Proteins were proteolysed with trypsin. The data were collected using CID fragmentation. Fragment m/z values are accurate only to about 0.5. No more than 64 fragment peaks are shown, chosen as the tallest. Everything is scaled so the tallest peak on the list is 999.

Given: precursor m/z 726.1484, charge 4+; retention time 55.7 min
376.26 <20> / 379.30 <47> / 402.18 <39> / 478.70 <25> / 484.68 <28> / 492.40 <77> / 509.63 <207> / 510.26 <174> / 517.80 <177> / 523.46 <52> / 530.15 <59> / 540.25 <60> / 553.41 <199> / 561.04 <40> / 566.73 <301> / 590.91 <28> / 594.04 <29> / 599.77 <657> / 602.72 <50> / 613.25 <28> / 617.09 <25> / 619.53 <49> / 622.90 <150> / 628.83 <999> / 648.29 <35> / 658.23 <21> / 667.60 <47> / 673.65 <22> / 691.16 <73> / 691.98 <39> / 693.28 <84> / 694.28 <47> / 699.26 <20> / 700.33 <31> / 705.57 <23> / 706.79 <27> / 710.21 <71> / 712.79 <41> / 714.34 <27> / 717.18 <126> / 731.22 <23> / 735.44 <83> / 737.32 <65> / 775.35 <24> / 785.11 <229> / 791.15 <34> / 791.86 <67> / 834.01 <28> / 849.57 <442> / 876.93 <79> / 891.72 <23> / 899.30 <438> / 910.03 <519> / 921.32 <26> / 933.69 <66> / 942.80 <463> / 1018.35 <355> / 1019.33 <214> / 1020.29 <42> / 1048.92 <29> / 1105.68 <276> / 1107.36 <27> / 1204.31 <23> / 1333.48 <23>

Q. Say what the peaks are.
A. 402.18: y3; 509.63: y8²⁺; 530.15: y4; 553.41: y9²⁺; 693.28: y5; 694.28: y5+i; 717.18: y12²⁺; 735.44: b10²⁺; 785.11: b11²⁺; 849.57: b12²⁺; 899.30: b13²⁺; 921.32: y7; 942.80: b14²⁺; 1018.35: y8; 1019.33: y8+i; 1333.48: y11

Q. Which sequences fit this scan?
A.
1. [TMT6plex]-AVK[TMT6plex]PEPTNSSVEVSPDIYQQVR | secure, 99%

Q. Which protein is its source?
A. DNA-binding protein SATB2 (Satb2, Q8VI24), residues 348 to 369.